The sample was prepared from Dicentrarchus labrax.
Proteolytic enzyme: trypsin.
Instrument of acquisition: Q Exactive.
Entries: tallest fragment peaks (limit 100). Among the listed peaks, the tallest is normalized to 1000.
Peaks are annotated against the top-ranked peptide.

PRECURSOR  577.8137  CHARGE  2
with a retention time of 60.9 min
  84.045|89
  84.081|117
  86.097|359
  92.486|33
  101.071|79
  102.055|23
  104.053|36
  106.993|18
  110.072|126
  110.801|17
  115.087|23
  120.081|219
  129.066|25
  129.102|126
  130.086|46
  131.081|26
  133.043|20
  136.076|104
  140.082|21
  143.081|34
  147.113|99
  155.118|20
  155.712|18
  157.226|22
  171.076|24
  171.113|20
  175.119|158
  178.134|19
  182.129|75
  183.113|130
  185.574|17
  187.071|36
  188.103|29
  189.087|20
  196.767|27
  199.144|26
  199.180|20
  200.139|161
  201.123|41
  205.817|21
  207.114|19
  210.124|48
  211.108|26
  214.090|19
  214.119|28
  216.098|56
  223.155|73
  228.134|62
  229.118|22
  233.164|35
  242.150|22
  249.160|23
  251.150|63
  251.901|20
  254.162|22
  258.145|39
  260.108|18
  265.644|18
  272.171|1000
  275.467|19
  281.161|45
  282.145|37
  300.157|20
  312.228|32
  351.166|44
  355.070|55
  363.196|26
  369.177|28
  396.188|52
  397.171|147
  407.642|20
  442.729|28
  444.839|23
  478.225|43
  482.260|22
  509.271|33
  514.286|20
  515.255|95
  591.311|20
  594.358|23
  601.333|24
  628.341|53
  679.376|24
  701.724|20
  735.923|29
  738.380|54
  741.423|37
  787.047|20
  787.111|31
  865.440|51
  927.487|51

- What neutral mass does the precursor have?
  The calculation (m/z − 1.00728) × 2 returns 1153.613 Da.

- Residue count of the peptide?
  The peptide is 11 residues long.

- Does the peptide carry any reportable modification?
  No, there is none to report.

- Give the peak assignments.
  y1 175.12; y2 272.17; y5 515.26; y6 628.34; y7 741.42; y9 927.49; b2 228.13; y2-H2O 254.16; b2-H2O 210.12; b2-NH3 211.11; b3-H2O 281.16; b3-NH3 282.15; b4-H2O 396.19; b4-NH3 397.17; b5-H2O 509.27; b7-H2O 679.38; b9-H2O 865.44; a1 101.07; a2 200.14; GA internal 129.07; VA internal 171.11; AD internal 187.07; DL-CO internal 201.12; DL internal 229.12; IGA internal 242.15; ADL internal 300.16; imm(Q-NH3) 84.05; imm(L/I) 86.10

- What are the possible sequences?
  QVADLIGADPR
Estimated probability: 0.99
Close rivals: none in contention

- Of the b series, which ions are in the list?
  b2.

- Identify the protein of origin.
  Cysteine desulfurase (A0A8P4KBS6), residues 87 to 97 (shared; other genes: 4).

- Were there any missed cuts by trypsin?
  Missed cleavages: none.

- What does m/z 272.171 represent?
  Assignment for m/z 272.171: y2, i.e. the last 2 residues (PR), charge 1+.